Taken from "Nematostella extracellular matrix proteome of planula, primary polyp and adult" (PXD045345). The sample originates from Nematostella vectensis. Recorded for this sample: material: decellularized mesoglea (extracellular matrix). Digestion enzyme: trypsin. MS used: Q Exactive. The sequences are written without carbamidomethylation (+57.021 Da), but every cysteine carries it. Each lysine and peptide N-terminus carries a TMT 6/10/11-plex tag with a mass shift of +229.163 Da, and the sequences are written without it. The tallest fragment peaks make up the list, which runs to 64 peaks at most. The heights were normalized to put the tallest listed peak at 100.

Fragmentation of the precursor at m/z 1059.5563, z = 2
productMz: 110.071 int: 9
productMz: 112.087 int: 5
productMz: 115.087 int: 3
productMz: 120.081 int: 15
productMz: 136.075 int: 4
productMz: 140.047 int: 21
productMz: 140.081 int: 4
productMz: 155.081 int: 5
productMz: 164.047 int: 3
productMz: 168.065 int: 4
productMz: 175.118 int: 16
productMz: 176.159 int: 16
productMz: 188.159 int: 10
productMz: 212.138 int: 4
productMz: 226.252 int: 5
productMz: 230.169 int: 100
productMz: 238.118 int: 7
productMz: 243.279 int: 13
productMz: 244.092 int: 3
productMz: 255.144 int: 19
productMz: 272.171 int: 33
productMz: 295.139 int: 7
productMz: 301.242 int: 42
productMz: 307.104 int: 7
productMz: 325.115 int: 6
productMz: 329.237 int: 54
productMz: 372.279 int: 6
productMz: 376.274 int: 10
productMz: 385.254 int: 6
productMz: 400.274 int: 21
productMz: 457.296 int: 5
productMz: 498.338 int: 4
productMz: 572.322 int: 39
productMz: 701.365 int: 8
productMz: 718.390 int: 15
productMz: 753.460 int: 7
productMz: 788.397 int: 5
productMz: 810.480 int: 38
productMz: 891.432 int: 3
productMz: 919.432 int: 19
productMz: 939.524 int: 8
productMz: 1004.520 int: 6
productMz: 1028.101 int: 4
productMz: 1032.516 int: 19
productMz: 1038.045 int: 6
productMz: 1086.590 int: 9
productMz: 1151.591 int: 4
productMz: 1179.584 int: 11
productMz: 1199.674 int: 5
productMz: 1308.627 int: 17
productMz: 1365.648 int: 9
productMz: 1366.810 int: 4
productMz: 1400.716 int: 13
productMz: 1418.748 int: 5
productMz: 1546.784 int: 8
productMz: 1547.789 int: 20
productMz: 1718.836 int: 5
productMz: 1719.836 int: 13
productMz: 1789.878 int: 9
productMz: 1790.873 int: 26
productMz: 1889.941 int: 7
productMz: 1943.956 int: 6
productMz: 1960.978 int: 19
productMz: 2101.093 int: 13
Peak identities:
y1: 175.118
y2: 272.171
y3: 385.254
y4: 498.338
y7: 753.460
y8: 810.480
y9: 939.524
y10: 1086.590
y11: 1199.674
y13: 1546.784
y15: 1718.836
y16: 1789.878
b1: 329.237
b2: 400.274
b3: 457.296
b4: 572.322
b5: 701.365
b6: 919.432
b7: 1032.516
b8: 1179.584
b9: 1308.627
b10: 1365.648
y2-NH3: 255.144
y12-NH3: 1400.716
a1: 301.242
a2: 372.279
a6: 891.432
a7: 1004.520
a8: 1151.591
internal-GP: 155.081
internal-AGD: 244.092
immonium R-NH3: 112.087
immonium F: 120.081
tag ion: 230.169
Sequences that fit:
* VAGDEW[+31.9898]LFEGPGTLIPR [good]
Backbone bonds with an ion: 14 of 16; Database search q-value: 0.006; Order not shown by the fragments: P11-T13